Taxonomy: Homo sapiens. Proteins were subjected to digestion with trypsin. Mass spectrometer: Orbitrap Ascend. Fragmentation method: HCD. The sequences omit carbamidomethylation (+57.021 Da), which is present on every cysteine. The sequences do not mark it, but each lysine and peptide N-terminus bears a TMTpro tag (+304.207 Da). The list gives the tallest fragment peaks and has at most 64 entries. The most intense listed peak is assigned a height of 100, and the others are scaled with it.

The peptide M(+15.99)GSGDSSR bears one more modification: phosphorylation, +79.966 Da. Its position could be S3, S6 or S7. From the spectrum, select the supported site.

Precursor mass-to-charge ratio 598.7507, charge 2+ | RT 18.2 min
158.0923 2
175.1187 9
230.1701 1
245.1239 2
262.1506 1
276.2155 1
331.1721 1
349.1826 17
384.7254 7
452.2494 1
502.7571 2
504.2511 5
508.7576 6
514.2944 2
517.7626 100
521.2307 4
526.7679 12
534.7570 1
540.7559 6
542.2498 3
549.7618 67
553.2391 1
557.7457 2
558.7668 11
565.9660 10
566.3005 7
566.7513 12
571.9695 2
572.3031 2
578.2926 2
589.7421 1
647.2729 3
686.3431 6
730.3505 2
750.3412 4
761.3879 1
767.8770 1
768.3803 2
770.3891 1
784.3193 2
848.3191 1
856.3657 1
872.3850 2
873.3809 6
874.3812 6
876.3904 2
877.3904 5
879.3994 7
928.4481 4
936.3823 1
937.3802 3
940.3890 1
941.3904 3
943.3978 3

A modification at S3 accounts for y3+ at 349.1826, y5+ at 521.2307 and b5+ at 848.3191, whereas one at S6 does not. On the basis of y2+ at 262.1506, y3+ at 349.1826 and y5+ at 521.2307, the site that fits is S3, not S7. The modification sits at S3, so the peptide is M(+15.99)GS(+79.97)GDSSR.

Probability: 99%
Peak identities: [(158.0923, "y1-NH3+"), (175.1187, "y1+"), (245.1239, "y2-NH3+"), (262.1506, "y2+"), (331.1721, "y3-H2O+"), (349.1826, "y3+"), (452.2494, "b1+"), (521.2307, "y5+"), (549.7618, "precursor-H3PO4++"), (566.7513, "precursor-CH4SO++"), (578.2926, "b3-H3PO4+"), (589.7421, "precursor-H2O++"), (647.2729, "y7-H3PO4+"), (750.3412, "b5-H3PO4+"), (784.3193, "b5-CH4SO+"), (848.3191, "b5+")]